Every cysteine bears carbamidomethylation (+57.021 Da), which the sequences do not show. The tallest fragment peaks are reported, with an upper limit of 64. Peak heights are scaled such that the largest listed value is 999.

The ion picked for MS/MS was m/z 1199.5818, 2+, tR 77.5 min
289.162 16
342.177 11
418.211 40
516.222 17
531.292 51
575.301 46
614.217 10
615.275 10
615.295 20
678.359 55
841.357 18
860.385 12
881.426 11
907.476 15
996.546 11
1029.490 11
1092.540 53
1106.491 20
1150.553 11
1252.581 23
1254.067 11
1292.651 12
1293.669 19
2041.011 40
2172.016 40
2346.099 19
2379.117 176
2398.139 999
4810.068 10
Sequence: VQNCLNEFTSLANTQFIENR
Confidence in the match: very likely
Molecular formula: C102H160N30O35S
Precursor mass error: +4.5 ppm
Matched intensity: 73%
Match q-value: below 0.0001
Annotated peaks:
289.16  y2+
342.18  b3+
418.21  y3+
531.29  y4+
615.30  b5+
678.36  y5+
841.36  b7-NH3+
907.48  y7+
1092.54  y9+
1106.49  b9+
1292.65  y11+
2398.14  precursor+

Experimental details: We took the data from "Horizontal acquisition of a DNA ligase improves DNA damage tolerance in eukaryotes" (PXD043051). Sample organism: Adineta vaga. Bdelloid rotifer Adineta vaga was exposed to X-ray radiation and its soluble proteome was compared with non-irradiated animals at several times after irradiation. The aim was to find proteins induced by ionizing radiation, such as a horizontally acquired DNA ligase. Conditions of this sample: material: whole animal soluble protein extract. The digesting enzyme was trypsin. The instrument was timsTOF Pro.